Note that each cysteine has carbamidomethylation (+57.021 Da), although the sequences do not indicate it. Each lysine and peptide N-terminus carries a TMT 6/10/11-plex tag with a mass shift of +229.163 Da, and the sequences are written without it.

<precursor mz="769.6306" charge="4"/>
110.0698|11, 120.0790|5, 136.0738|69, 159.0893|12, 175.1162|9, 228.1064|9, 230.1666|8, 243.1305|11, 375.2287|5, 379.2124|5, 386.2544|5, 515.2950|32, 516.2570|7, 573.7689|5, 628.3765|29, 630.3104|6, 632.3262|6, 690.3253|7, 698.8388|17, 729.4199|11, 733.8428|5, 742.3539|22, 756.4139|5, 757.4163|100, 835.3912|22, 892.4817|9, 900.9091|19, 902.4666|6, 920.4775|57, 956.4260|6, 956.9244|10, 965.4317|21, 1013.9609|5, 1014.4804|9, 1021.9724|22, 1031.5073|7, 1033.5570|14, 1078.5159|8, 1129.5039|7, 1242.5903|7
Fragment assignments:
ion	m/z
y1+	175.1162
y3+	375.2287
y5+	632.3262
y7+	902.4666
y8+	1031.5073
y8++	516.2570
y9++	573.7689
y10++	630.3104
y11++	698.8388
y12++	742.3539
y13++	835.3912
y14++	900.9091
y15++	965.4317
y16++	1021.9724
y17++	1078.5159
b2+	386.2544
b3+	515.2950
b4+	628.3765
b5+	757.4163
b6+	920.4775
b7+	1033.5570
y8-NH3+	1014.4804
y9-NH3+	1129.5039
y10-NH3+	1242.5903
y11-NH3++	690.3253
y12-NH3++	733.8428
y15-H2O++	956.4260
y15-NH3++	956.9244
a5+	729.4199
a6+	892.4817
internal EL	243.1305
imm(H)	110.0698
imm(Y)	136.0738
imm(W)	159.0893
intact tag	230.1666
Putative peptide: GVELEYILEMWSHLDENRQELSR [confident]
Backbone bonds with an ion: 18 of 22; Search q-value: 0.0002; Protein match: Nesprin-1 (Syne1, Q6ZWR6); Location: 6684-6706; Order taken from the database: G1-V2, N17-R18, Q19-E20, L21-S22

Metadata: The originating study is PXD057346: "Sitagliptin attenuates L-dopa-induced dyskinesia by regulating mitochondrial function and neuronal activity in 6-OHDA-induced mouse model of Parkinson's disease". In terms of species, the sample is from Mus musculus. Experimental condition: run type: fraction series; material: striatum; mixed conditions: vehicle + L-dopa and sitagliptin + L-dopa; fraction: fraction 09. Digestion was done with trypsin. For these measurements the instrument was Orbitrap Exploris 240 and fragmentation was done by HCD.